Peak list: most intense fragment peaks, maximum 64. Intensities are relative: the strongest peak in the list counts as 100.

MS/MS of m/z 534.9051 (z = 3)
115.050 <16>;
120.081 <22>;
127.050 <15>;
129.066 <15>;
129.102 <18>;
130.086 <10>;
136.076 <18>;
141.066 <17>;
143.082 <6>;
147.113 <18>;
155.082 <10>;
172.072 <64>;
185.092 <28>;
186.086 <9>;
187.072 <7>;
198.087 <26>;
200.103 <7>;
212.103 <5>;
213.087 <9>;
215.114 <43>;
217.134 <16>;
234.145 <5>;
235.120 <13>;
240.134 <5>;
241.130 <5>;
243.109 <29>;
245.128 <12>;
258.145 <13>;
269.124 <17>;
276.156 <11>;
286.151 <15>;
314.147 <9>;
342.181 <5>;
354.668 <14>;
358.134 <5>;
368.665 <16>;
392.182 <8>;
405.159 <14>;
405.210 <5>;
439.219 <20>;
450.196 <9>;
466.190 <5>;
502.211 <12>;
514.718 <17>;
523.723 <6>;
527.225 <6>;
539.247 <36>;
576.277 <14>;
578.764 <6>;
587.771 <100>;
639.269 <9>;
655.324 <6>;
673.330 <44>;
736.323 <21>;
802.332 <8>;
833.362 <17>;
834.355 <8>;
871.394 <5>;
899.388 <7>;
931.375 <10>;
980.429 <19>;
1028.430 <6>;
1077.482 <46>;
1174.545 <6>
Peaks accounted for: y9^2+ = 587.771, b3 = 172.072, y8 = 1077.482, y5 = 673.330, a4 = 215.114, y8^2+ = 539.247, b4 = 243.109, internal DP-CO = 185.092, Imm-F = 120.081, y13-NH3^2+ = 736.323, y3 = 439.219, y7 = 980.429, y1-H2O = 129.102, y1 = 147.113, Imm-Y = 136.076, y6 = 833.362, internal PF-CO = 217.134, b2 = 115.050, internal GA = 129.066, a5 = 286.151, y4 = 576.277, internal PFC[+57.0215] = 405.159, internal PH = 235.120, y2-H2O = 258.145, internal PF = 245.128, internal PPFC[+57.0215] = 502.211, y2 = 276.156, y1-NH3 = 130.086, internal DP = 213.087, b5 = 314.147, internal GGA = 186.086, internal PFC[+57.0215]PH = 639.269, internal PFC[+57.0215]PHY = 802.332, internal GAA = 200.103, internal AD = 187.072, internal PHYE = 527.225, internal AA = 143.082, y9-H2O^2+ = 578.764, y9 = 1174.545, y5-H2O = 655.324, internal PPF = 342.181
Call: GGGAADPPFC[+57.0215]PHYEK
Match confidence: 99%
Mods: carbamidomethylation on C10; Calculated mass: 1601.6933 Da; Precursor mass error: +0.1 ppm; Share of listed intensity explained: 78%; Precursor neutral mass: 1601.693 Da; Stretches of unproven order: none

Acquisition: Conditions of this sample: run type: standard. Fragmentation mode: HCD. These are synthetic peptides, not a digest.